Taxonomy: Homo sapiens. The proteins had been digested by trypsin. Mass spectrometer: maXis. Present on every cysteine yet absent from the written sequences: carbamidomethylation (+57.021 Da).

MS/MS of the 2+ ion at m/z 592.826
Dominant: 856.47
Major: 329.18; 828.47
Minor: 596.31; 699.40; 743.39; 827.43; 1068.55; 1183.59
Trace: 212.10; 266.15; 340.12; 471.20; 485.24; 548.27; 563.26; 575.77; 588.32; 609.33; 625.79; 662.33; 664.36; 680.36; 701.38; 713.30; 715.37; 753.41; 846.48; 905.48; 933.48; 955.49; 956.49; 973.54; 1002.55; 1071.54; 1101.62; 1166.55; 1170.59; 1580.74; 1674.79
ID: IRPNDFIPNV (medium)
Precursor neutral mass: 1183.637 Da
Marked peaks: y3 329.18, b5 596.31, b6 743.39, a7 828.47, b7 856.47, y9 1071.54